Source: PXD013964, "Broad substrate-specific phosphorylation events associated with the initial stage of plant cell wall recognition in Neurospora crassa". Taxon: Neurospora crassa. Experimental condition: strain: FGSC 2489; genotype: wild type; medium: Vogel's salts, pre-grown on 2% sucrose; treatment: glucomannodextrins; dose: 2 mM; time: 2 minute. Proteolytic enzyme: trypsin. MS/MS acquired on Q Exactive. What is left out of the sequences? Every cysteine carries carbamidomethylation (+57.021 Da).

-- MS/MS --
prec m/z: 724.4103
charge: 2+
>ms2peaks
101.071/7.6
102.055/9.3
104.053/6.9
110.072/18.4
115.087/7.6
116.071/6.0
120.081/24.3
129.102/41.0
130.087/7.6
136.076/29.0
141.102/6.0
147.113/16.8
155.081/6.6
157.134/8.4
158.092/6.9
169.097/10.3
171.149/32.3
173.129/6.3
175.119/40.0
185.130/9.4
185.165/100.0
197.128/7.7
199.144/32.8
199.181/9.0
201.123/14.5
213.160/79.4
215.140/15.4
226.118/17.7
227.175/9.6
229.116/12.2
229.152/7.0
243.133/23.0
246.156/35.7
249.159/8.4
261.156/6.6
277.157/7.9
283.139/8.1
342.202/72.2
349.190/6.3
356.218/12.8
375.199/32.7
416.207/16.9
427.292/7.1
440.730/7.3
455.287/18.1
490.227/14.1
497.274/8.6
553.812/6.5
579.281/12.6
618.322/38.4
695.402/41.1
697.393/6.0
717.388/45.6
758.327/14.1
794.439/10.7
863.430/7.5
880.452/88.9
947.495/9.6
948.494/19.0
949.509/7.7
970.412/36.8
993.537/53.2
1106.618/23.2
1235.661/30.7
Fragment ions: y1 = 175.119; y2 = 246.156; y3 = 375.199; y4 = 490.227; y5 = 618.322; y6 = 717.388; y7 = 880.452; y7 2+ = 440.730; y8 = 993.537; y8 2+ = 497.274; y9 = 1106.618; y9 2+ = 553.812; y10 = 1235.661; b2 = 213.160; b3 = 342.202; b4 = 455.287; y1-NH3 = 158.092; y7-NH3 = 863.430; a2 = 185.165; a4 = 427.292; internal-LL-CO = 199.181; internal-EL-CO = 215.140; internal-LL = 227.175; internal-EL = 243.133; internal-LY-CO = 249.159; internal-LY = 277.157; internal-ELL = 356.218; imm. E = 102.055; imm. Y = 136.076
Putative peptide: LVELLYVKDEAR (0.99)
Modified residues: none
Elemental formula: C66H110N16O20
Precursor error: -1.5 ppm
Share of listed intensity explained: 63%
Bonds covered: 10 of 11
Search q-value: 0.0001
Protein match: Fatty acid synthase subunit beta (cel-2, V5IMJ4)
Precursor neutral mass: 1446.806 Da
Order not fixed by the main ion series: L1-V2